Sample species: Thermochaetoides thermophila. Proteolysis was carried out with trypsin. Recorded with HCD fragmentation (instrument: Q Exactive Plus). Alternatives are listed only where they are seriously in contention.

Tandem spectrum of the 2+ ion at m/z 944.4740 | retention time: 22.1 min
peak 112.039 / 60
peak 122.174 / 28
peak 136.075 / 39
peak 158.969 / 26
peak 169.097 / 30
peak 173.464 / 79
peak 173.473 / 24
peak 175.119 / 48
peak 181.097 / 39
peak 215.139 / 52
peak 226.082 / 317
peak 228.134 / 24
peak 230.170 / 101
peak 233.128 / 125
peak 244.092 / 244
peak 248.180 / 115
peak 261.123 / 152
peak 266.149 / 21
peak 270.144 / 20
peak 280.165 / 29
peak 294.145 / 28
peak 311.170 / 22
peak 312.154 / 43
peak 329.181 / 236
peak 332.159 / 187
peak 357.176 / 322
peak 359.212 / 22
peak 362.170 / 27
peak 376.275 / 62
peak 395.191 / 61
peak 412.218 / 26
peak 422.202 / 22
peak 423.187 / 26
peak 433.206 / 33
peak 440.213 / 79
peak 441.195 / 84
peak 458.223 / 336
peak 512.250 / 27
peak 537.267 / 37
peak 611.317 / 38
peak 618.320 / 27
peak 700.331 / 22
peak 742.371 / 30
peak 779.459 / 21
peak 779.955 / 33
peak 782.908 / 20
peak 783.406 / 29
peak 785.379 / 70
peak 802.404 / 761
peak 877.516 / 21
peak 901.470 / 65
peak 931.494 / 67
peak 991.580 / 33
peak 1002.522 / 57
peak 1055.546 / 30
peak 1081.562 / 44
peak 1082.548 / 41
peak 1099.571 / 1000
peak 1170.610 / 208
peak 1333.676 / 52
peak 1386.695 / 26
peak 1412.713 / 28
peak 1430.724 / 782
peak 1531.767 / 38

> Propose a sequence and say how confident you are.
[Acetyl]-SNLTPYAPTVPSGPTSTR
ID confidence: near certain, 99%

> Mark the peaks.
175.119: y1, 618.320: y6, 802.404: y8, 901.470: y9, 1002.522: y10, 1099.571: y11, 1170.610: y12, 1333.676: y13, 1430.724: y14, 1531.767: y15, 244.092: b2, 357.176: b3, 458.223: b4, 785.379: y8-NH3, 1081.562: y11-H2O, 1082.548: y11-NH3, 1412.713: y14-H2O, 226.082: b2-H2O, 440.213: b4-H2O, 441.195: b4-NH3, 537.267: b5-H2O, 700.331: b6-H2O, 329.181: a3, 169.097: internal AP, 215.139: internal LT, 228.134: internal NL, 233.128: internal PY-CO, 261.123: internal PY, 270.144: internal APT, 332.159: internal PYA, 362.170: internal TPY, 433.206: internal TPYA, 136.075: imm(Y)

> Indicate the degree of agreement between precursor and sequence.
The theoretical m/z is 944.4760, which gives an error of -2.1 ppm.